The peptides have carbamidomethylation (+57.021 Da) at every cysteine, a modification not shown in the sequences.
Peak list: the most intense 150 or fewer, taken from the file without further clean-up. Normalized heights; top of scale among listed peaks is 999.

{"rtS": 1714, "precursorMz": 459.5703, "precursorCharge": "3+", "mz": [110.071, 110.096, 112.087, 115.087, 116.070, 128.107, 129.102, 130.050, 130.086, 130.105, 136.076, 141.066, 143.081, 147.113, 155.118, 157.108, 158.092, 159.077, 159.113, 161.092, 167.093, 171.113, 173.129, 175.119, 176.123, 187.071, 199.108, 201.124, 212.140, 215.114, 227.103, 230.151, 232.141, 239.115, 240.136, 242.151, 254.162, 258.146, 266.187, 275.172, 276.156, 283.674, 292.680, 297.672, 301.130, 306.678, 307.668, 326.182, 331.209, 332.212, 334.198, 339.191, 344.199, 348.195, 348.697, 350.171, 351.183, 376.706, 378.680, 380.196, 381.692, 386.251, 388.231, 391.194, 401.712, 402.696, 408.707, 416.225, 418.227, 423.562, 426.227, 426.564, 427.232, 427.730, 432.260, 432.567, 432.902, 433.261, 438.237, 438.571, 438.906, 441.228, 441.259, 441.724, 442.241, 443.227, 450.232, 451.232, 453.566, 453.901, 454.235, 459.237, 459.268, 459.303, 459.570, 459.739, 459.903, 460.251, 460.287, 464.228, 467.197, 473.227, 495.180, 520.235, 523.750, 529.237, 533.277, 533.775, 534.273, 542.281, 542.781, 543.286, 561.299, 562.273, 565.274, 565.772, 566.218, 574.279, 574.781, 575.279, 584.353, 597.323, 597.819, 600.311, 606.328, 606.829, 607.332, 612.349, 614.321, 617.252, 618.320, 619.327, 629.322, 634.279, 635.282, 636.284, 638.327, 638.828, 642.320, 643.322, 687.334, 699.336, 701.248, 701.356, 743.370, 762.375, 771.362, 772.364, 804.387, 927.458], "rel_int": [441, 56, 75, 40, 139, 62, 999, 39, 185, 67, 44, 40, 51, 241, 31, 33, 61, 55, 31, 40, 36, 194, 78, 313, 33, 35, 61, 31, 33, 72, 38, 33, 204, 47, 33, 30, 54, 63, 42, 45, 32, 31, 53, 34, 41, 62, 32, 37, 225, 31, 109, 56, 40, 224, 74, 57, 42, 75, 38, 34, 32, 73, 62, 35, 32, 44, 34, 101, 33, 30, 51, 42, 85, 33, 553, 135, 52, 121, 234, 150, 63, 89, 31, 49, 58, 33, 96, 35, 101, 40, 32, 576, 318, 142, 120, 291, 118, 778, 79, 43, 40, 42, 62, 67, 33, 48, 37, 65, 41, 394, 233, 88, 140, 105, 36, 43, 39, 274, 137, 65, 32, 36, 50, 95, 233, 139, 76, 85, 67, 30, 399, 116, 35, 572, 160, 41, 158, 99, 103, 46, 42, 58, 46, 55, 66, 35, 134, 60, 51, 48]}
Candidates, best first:
#1 TKRPEM(+15.99)GETVGR (99%)
Modified residues: oxidation on M6
Chemical formula: C55H97N19O20S
Calculated mass: 1375.6878 Da
Backbone bonds with an ion: 10 of 11
Fragment matches:
y1+	175.119
y2+	232.141
y3+	331.209
y4+	432.260
y5+	561.299
y6+	618.320
y10++	574.279
y11++	638.327
b2+	230.151
b3+	386.251
b5+	612.349
b5++	306.678
b6++	380.196
b7++	408.707
b8++	473.227
b9++	523.750
y1-H2O+	157.108
y1-NH3+	158.092
y2-NH3+	215.114
y6-H2O+	600.311
y7-CH4SO+	701.356
y9-CH4SO+	927.458
y10-CH4SO++	542.281
y10-H2O++	565.274
y10-NH3++	565.772
y11-CH4SO++	606.328
y11-H2O++	629.322
b2-H2O+	212.140
b5-H2O++	297.672
a5+	584.353
prec-CH4SO+++	438.237
prec-H2O+++	453.566
prec+++	459.570
internal TVG-H2O	240.136
internal TVG	258.146
imm(R-NH3)	112.087
y1+ M+1	176.123
y3+ M+1	332.212
y4+ M+1	433.261
prec-CH4SO+++ M+1	438.571
prec-CH4SO+++ M+2	438.906
prec-H2O+++ M+1	453.901
prec-H2O+++ M+2	454.235
prec+++ M+1	459.903
y10-CH4SO++ M+1	542.781
y10-CH4SO++ M+2	543.286
y10++ M+1	574.781
y10++ M+2	575.279
y11-CH4SO++ M+1	606.829
y11-CH4SO++ M+2	607.332
y6+ M+1	619.327
y11++ M+1	638.828

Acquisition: Protease: trypsin. Spectra from Orbitrap Exploris 480, fragmentation method HCD.